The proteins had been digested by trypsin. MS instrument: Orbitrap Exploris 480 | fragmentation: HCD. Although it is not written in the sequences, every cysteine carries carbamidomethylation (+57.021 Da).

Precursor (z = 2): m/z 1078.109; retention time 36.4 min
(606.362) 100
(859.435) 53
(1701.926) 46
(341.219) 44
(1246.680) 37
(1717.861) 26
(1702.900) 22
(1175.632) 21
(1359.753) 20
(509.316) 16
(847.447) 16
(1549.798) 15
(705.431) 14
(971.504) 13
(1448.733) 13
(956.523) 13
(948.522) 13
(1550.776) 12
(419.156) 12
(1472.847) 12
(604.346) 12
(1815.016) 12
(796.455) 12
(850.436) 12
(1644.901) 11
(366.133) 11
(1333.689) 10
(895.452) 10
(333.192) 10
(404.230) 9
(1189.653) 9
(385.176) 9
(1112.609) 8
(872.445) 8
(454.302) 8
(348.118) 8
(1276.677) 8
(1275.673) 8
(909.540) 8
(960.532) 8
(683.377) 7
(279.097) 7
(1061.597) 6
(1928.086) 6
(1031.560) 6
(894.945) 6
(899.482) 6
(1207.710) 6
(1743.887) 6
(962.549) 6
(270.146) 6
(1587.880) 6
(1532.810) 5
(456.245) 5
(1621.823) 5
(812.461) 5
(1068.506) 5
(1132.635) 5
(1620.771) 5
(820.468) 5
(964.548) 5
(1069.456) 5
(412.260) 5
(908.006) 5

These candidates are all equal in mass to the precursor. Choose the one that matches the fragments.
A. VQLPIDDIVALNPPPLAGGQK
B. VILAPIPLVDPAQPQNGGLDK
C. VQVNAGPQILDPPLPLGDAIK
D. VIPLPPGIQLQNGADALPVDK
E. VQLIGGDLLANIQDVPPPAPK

E
Matched b and y ions by option: 5 for A, 0 for B, 2 for C, 0 for D and 24 for E.

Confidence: secure, 99%
Matched peaks: b3 = 341.219 | y4 = 412.260 | b4 = 454.302 | int IQDV = 456.245 | y5 = 509.316 | y6 = 606.362 | b7 = 683.377 | y7 = 705.431 | b8 = 796.455 | y8 = 820.468 | y18-NH3++ = 899.482 | y18++ = 908.006 | b9 = 909.540 | y9 = 948.522 | y19++ = 964.548 | y10 = 1061.597 | y11 = 1175.632 | b12 = 1207.710 | y12 = 1246.680 | y13 = 1359.753 | y14 = 1472.847 | y15 = 1587.880 | y16 = 1644.901 | y17 = 1701.926 | y18 = 1815.016 | y19 = 1928.086
Probably co-isolated: YDSAPATDGSGTALGWTVAWK, charge 2, m/z 1077.51; its peaks: b2 = 279.097 | y2 = 333.192 | b3 = 366.133 | y3 = 404.230 | y5 = 604.346 | y7 = 847.447 | y8 = 960.532 | y12 = 1276.677 | y13 = 1333.689 | y17 = 1717.861